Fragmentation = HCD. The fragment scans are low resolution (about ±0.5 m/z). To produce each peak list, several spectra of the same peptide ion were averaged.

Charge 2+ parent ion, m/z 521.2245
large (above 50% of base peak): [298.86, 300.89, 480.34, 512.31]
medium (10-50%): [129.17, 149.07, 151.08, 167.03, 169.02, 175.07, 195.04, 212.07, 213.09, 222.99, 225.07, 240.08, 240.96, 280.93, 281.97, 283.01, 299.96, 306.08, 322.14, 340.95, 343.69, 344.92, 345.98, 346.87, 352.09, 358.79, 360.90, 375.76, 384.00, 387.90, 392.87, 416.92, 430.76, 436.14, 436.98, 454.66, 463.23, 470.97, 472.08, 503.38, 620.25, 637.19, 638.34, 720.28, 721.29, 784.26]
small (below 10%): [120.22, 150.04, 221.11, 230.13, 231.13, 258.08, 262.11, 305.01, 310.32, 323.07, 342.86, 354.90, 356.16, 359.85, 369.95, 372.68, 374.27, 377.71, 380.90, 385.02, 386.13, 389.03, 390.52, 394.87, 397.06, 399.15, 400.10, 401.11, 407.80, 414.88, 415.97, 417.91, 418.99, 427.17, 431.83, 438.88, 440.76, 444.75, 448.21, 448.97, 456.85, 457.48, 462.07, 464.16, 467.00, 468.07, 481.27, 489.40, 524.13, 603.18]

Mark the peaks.
y1 175.07
y2 322.14
y3 436.14
y4^2 262.11
y5 637.19
y6 784.26
b2 258.08
b6 720.28
y5-NH3 620.25
b2-H2O 240.08
a2 230.13
prec-H2O^2 512.31
y5 13C 638.34
b6 13C 721.29

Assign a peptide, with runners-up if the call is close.
QEM[Oxidation]NSNFR 0.99

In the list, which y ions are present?
y1, y2, y3, y4, y5 and y6.